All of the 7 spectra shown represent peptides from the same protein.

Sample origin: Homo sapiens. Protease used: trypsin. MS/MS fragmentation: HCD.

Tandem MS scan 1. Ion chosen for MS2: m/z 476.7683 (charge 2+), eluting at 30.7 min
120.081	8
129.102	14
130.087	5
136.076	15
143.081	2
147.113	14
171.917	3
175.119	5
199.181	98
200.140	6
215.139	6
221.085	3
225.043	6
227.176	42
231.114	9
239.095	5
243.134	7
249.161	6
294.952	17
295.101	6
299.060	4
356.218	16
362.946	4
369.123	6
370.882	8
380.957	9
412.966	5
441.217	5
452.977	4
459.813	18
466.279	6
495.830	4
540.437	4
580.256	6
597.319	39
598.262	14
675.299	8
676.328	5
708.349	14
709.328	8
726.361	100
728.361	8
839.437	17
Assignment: LLEMYRK
Chance of being right: 0.99
Fragment matches: 147.113 -> y1 | 466.279 -> y3 | 597.319 -> y4 | 726.361 -> y5 | 839.437 -> y6 | 227.176 -> b2 | 356.218 -> b3 | 129.102 -> y1-H2O | 130.087 -> y1-NH3 | 708.349 -> y5-H2O | 709.328 -> y5-NH3 | 199.181 -> a2 | 215.139 -> int(LE-CO) | 243.134 -> int(LE) | 580.256 -> int(EMYR) | 136.076 -> imm(Y)

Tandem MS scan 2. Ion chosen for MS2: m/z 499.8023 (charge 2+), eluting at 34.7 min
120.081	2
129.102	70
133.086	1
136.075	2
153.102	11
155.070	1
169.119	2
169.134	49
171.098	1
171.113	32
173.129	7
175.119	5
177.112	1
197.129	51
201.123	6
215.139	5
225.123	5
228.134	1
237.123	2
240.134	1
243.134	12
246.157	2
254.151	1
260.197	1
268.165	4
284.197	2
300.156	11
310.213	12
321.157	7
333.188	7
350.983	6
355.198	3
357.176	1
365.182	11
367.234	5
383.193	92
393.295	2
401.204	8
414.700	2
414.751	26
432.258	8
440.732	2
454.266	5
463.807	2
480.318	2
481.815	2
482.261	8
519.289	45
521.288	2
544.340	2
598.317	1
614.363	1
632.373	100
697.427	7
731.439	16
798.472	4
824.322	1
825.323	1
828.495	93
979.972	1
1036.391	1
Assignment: [+42.0106]-KPVLSVSAR
Chance of being right: 0.99
Fragment matches: 175.119 -> y1 | 246.157 -> y2 | 333.188 -> y3 | 432.258 -> y4 | 519.289 -> y5 | 632.373 -> y6 | 731.439 -> y7 | 828.495 -> y8 | 414.751 -> y8²⁺ | 171.113 -> b1 | 268.165 -> b2 | 367.234 -> b3 | 480.318 -> b4 | 614.363 -> y6-H2O | 169.134 -> int(PV-CO) | 173.129 -> int(LS-CO) | 197.129 -> int(PV) | 201.123 -> int(LS) | 310.213 -> int(PVL)

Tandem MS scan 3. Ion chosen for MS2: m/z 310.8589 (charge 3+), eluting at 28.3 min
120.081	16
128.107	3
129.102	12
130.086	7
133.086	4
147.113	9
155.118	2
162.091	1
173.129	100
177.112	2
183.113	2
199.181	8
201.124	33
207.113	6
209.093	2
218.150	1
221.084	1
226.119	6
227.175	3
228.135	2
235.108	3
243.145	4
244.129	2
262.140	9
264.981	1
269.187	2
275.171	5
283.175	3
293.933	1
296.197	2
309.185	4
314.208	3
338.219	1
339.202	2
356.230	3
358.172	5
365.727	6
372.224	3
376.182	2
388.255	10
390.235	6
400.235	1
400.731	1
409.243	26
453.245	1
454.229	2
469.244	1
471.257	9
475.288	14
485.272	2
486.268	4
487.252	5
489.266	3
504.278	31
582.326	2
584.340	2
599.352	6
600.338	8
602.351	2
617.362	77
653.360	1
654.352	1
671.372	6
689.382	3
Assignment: ISLLNKDK
Chance of being right: 0.99
Fragment matches: 147.113 -> y1 | 262.140 -> y2 | 390.235 -> y3 | 504.278 -> y4 | 617.362 -> y5 | 309.185 -> y5²⁺ | 365.727 -> y6²⁺ | 409.243 -> y7²⁺ | 201.124 -> b2 | 314.208 -> b3 | 129.102 -> y1-H2O | 130.086 -> y1-NH3 | 244.129 -> y2-H2O | 372.224 -> y3-H2O | 486.268 -> y4-H2O | 487.252 -> y4-NH3 | 599.352 -> y5-H2O | 600.338 -> y5-NH3 | 400.235 -> y7-H2O²⁺ | 400.731 -> y7-NH3²⁺ | 183.113 -> b2-H2O | 296.197 -> b3-H2O | 173.129 -> a2 | 199.181 -> int(LL-CO) | 227.175 -> int(LL) | 228.135 -> int(LN) | 243.145 -> int(NK) | 356.230 -> int(LNK) | 358.172 -> int(NKD) | 471.257 -> int(LNKD)

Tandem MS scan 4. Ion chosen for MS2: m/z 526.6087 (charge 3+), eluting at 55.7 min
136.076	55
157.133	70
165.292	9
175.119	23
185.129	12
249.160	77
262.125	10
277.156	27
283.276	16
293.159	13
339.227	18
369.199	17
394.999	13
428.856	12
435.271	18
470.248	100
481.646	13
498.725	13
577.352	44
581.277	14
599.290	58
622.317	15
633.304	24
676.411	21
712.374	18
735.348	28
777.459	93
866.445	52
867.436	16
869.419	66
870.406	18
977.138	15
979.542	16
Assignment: [+42.0106]-LHLESMLLETGHR
Chance of being right: 0.99
Fragment matches: 175.119 -> y1 | 369.199 -> y3 | 470.248 -> y4 | 599.290 -> y5 | 712.374 -> y6 | 293.159 -> b2 | 622.317 -> b5 | 866.445 -> b7 | 979.542 -> b8 | 581.277 -> y5-H2O | 735.348 -> b6-H2O

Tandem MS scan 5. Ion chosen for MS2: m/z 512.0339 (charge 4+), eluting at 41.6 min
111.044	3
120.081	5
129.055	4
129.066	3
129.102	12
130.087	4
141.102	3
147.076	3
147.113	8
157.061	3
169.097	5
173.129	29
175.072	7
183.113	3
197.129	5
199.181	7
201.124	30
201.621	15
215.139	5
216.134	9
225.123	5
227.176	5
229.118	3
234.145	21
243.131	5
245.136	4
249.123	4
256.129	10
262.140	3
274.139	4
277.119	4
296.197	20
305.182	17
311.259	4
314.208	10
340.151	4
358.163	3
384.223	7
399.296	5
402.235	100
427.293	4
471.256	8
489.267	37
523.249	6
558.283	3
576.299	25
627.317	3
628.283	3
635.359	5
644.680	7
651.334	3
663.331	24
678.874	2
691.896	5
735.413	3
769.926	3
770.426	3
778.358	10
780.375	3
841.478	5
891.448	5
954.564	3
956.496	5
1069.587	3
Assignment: ISLLNKDKIELDSSSPASK
Chance of being right: 0.99
Fragment matches: 147.113 -> y1 | 234.145 -> y2 | 305.182 -> y3 | 402.235 -> y4 | 201.621 -> y4²⁺ | 489.267 -> y5 | 245.136 -> y5²⁺ | 576.299 -> y6 | 663.331 -> y7 | 778.358 -> y8 | 891.448 -> y9 | 644.680 -> y18³⁺ | 201.124 -> b2 | 314.208 -> b3 | 427.293 -> b4 | 691.896 -> b12²⁺ | 735.413 -> b13²⁺ | 129.102 -> y1-H2O | 130.087 -> y1-NH3 | 216.134 -> y2-H2O | 384.223 -> y4-H2O | 471.256 -> y5-H2O | 558.283 -> y6-H2O | 183.113 -> b2-H2O | 296.197 -> b3-H2O | 769.926 -> b14-H2O²⁺ | 173.129 -> a2 | 399.296 -> a4 | 141.102 -> int(PA-CO) | 147.076 -> int(SS-CO) | 157.061 -> int(SS-H2O) | 169.097 -> int(PA) | 175.072 -> int(SS) | 199.181 -> int(LL-CO) | 227.176 -> int(LL) | 229.118 -> int(LD) | 256.129 -> int(SPA) | 340.151 -> int(ELD-H2O) | 358.163 -> int(ELD) | 770.426 -> b14-H2O²⁺ isotope

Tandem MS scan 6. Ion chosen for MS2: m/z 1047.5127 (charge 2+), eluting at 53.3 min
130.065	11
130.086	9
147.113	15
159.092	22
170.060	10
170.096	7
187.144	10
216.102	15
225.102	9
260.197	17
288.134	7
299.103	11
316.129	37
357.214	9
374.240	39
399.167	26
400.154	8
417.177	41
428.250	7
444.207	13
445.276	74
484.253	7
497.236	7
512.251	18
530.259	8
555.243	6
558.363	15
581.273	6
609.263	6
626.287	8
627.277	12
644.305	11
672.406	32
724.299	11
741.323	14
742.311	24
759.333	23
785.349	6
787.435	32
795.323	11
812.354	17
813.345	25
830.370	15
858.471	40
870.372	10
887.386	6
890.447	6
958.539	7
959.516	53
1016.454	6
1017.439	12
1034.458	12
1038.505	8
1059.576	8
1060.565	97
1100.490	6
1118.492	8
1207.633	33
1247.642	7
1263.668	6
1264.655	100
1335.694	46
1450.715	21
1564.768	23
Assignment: WETLNDAGFTTAN[+0.9840]NIANLK
Chance of being right: 0.95
Fragment matches: 147.113 -> y1 | 260.197 -> y2 | 374.240 -> y3 | 445.276 -> y4 | 558.363 -> y5 | 672.406 -> y6 | 787.435 -> y7 | 858.471 -> y8 | 959.516 -> y9 | 1060.565 -> y10 | 1207.633 -> y11 | 1264.655 -> y12 | 1335.694 -> y13 | 1450.715 -> y14 | 1564.768 -> y15 | 316.129 -> b2 | 417.177 -> b3 | 530.259 -> b4 | 644.305 -> b5 | 759.333 -> b6 | 830.370 -> b7 | 887.386 -> b8 | 1034.458 -> b9 | 130.086 -> y1-NH3 | 357.214 -> y3-NH3 | 428.250 -> y4-NH3 | 399.167 -> b3-H2O | 512.251 -> b4-H2O | 627.277 -> b5-NH3 | 741.323 -> b6-H2O | 742.311 -> b6-NH3 | 812.354 -> b7-H2O | 813.345 -> b7-NH3 | 870.372 -> b8-NH3 | 1016.454 -> b9-H2O | 1017.439 -> b9-NH3 | 288.134 -> a2 | 1038.505 -> prec-H2O²⁺ | 444.207 -> int(TLND) | 159.092 -> imm(W)

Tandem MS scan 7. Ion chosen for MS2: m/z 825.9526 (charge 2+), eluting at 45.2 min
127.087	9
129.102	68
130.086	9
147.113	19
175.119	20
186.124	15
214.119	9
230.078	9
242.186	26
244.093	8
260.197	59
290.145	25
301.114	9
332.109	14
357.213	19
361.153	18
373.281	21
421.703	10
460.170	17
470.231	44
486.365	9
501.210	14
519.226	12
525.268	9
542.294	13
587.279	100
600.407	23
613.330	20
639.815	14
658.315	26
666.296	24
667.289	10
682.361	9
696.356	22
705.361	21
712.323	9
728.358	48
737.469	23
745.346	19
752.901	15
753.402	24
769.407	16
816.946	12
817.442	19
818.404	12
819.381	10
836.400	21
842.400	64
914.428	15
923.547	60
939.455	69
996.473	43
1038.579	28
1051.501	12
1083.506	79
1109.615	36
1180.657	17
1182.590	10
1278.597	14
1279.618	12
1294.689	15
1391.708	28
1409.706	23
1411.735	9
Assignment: IKDNAADWHNLILK
Chance of being right: 0.99
Fragment matches: 147.113 -> y1 | 260.197 -> y2 | 373.281 -> y3 | 486.365 -> y4 | 600.407 -> y5 | 737.469 -> y6 | 923.547 -> y7 | 1038.579 -> y8 | 1109.615 -> y9 | 1180.657 -> y10 | 1294.689 -> y11 | 1409.706 -> y12 | 705.361 -> y12²⁺ | 769.407 -> y13²⁺ | 242.186 -> b2 | 357.213 -> b3 | 542.294 -> b5 | 613.330 -> b6 | 728.358 -> b7 | 914.428 -> b8 | 1051.501 -> b9 | 639.815 -> b11²⁺ | 1391.708 -> b12 | 696.356 -> b12²⁺ | 752.901 -> b13²⁺ | 129.102 -> y1-H2O | 130.086 -> y1-NH3 | 525.268 -> b5-NH3 | 816.946 -> prec-H2O²⁺ | 817.442 -> prec-NH3²⁺ | 230.078 -> int(DN) | 301.114 -> int(DNA) | 753.402 -> b13²⁺ isotope

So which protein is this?
Cyclin-dependent kinase 2-interacting protein (CINP, Q9BW66).

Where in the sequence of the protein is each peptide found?
KPVLSVSAR (13-21), IKDNAADWHNLILK (23-36), WETLNDAGFTTANNIANLK (37-55), ISLLNKDK (56-63), ISLLNKDKIELDSSSPASK (56-74), LLEMYRK (152-158), LHLESMLLETGHR (198-210).

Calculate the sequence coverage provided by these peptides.
38% coverage, from 81 of 212 residues.